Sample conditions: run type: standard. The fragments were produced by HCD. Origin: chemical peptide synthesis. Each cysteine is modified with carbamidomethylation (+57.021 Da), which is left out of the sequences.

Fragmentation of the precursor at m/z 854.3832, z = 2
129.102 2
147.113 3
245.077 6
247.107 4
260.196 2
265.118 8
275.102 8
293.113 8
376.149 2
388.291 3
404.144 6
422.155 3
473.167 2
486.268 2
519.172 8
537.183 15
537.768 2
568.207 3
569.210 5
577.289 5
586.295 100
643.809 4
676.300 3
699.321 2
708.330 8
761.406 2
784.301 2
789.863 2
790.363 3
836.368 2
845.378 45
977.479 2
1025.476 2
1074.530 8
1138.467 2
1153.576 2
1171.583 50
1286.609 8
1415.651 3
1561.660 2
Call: EYEDPPSEEEDKIK, probability 0.99
Modifications: none
Elemental formula: C73H110N16O31
Bonds covered: 10 of 13
Observed mass: 1706.752 Da
Order taken from the database: S7-E8, E9-D11
Marked peaks: [(147.113, "y1"), (260.196, "y2"), (388.291, "y3"), (761.406, "y6"), (977.479, "y8"), (1074.530, "y9"), (537.768, "y9++"), (1171.583, "y10"), (586.295, "y10++"), (1286.609, "y11"), (643.809, "y11++"), (1415.651, "y12"), (708.330, "y12++"), (789.863, "y13++"), (293.113, "b2"), (422.155, "b3"), (537.183, "b4"), (1561.660, "b13"), (129.102, "y1-H2O"), (1153.576, "y10-H2O"), (577.289, "y10-H2O++"), (699.321, "y12-H2O++"), (275.102, "b2-H2O"), (404.144, "b3-H2O"), (519.172, "b4-H2O"), (265.118, "a2"), (845.378, "precursor-H2O++"), (245.077, "int. ED"), (790.363, "y13++ 13C")]